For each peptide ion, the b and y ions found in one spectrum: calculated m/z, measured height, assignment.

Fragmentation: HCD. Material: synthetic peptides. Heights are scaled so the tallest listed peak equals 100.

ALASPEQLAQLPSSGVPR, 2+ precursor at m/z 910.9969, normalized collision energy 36
[175.119:5] y1
[185.128:38] b2
[256.166:16] b3
[272.172:24] y2
[343.198:4] b4
[371.240:2] y3
[440.250:4] b5
[515.294:5] y5
[602.326:5] y6
[697.352:3] b7
[699.378:100] y7
[810.436:1] b8
[812.462:34] y8
[940.521:28] y9
[1011.558:63] y10
[1124.642:29] y11
[1252.701:12] y12
[1381.743:7] y13
[1478.796:29] y14
[1565.828:4] y15
[1636.865:2] y16

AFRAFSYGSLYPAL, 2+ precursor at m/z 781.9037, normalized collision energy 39
[132.102:6] y1
[203.139:24] y2
[219.113:5] b2
[300.192:100] y3
[375.214:13] b3
[446.251:4] b4
[463.255:7] y4
[593.319:4] b5
[680.352:8] b6
[843.415:4] b7
[900.436:7] b8
[987.468:30] b9
[1100.552:25] b10
[1263.616:12] b11

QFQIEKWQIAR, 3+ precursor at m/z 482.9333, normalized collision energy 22
[175.119:5] y1
[246.156:11] y2
[276.134:16] b2
[337.193:11] y5 2+
[359.240:26] y3
[401.240:42] y6 2+
[465.761:100] y7 2+
[487.299:21] y4
[522.303:100] y8 2+
[586.333:63] y9 2+
[659.867:16] y10 2+
[673.378:16] y5

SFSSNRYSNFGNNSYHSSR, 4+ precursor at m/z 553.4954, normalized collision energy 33
[175.119:10] y1
[235.108:48] b2
[243.625:30] y4 2+
[262.151:12] y2
[322.140:5] b3
[325.156:13] y5 2+
[349.183:58] y3
[368.672:14] y6 2+
[390.176:1] y10 3+
[409.172:2] b4
[425.694:13] y7 2+
[465.209:5] b8 2+
[482.715:13] y8 2+
[486.242:86] y4
[511.226:33] y9 2+
[584.760:18] y10 2+
[601.603:5] y15 3+
[630.614:18] y16 3+
[641.782:4] y11 2+
[649.305:58] y5
[659.625:100] y17 3+
[679.316:2] b6
[685.298:6] y12 2+
[708.647:2] y18 3+
[736.337:52] y6
[766.829:2] y13 2+
[842.379:3] b7
[850.380:34] y7
[929.411:8] b8
[964.423:18] y8
[1021.445:31] y9
[1043.454:6] b9
[1168.513:2] y10

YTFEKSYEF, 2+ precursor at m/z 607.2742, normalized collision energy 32
[166.086:100] y1
[265.118:67] b2
[295.129:7] y2
[378.682:1] b6 2+
[412.187:4] b3
[458.192:3] y3
[475.219:3] y7 2+
[541.229:12] b4
[545.224:1] y4
[669.324:5] b5
[673.319:53] y5
[756.356:29] b6
[802.362:40] y6
[919.420:8] b7
[949.430:72] y7
[1048.462:11] b8
[1050.478:27] y8

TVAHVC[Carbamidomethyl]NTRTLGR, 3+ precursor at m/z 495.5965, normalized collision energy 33
[175.119:3] y1
[201.123:13] b2
[272.160:1] b3
[409.219:3] b4
[446.272:2] y4
[489.251:20] y8 2+
[538.785:48] y9 2+
[607.315:35] y10 2+
[642.833:100] y11 2+
[692.367:3] y12 2+

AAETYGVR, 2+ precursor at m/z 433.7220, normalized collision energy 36
[143.081:67] b2
[175.119:59] y1
[247.640:4] y4 2+
[272.124:6] b3
[274.187:8] y2
[331.209:72] y3
[494.272:68] y4
[595.320:100] y5
[724.362:84] y6
[795.400:22] y7

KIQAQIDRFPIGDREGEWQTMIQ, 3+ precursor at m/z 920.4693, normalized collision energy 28
[147.076:100] y1
[242.186:8] b2
[260.160:52] y2
[370.245:4] b3
[391.201:4] y3
[477.280:3] b8 2+
[492.249:4] y4
[550.814:3] b9 2+
[599.341:3] b10 2+
[655.883:4] b11 2+
[741.907:7] b13 2+
[797.452:8] b7
[884.479:4] b15 2+
[977.511:11] b17 2+
[981.978:7] y16 2+
[1039.492:3] y17 2+
[1070.550:12] b18 2+
[1096.034:3] y18 2+
[1134.580:20] b19 2+
[1160.063:5] y19 2+
[1185.104:25] b20 2+
[1195.582:13] y20 2+
[1250.624:52] b21 2+
[1259.611:20] y21 2+
[1277.594:4] y10
[1307.166:21] b22 2+
[1316.153:13] y22 2+

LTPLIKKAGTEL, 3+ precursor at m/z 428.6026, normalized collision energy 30
[132.102:27] y1
[215.139:28] b2
[261.145:2] y2
[312.192:7] b3
[425.276:2] b4
[430.266:4] y8 2+
[486.808:13] y9 2+
[490.251:2] y5
[512.332:4] b10 2+
[535.334:100] y10 2+
[576.853:10] b11 2+
[585.858:36] y11 2+
[618.346:15] y6
[746.441:24] y7
[859.525:27] y8
[972.609:7] y9

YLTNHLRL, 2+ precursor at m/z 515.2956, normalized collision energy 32
[132.102:5] y1
[269.677:5] y4 2+
[277.155:17] b2
[288.203:9] y2
[326.698:6] y5 2+
[377.222:23] y6 2+
[378.202:2] b3
[401.287:11] y3
[433.764:16] y7 2+
[449.748:5] b7 2+
[538.346:20] y4
[629.304:2] b5
[652.389:24] y5
[742.388:1] b6
[753.437:100] y6
[866.521:16] y7

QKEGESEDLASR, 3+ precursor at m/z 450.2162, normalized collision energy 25
[175.119:5] y1
[223.640:9] y4 2+
[262.151:27] y2
[281.153:4] y5 2+
[286.637:1] b5 2+
[330.153:2] b6 2+
[333.188:100] y3
[345.674:1] y6 2+
[389.190:3] y7 2+
[394.675:6] b7 2+
[446.272:47] y4
[452.188:14] b8 2+
[508.730:3] b9 2+
[561.299:80] y5
[572.267:3] b5
[610.791:7] y11 2+
[659.299:2] b6
[690.342:12] y6
[777.374:7] y7
[788.342:2] b7
[903.369:12] b8
[963.438:1] y9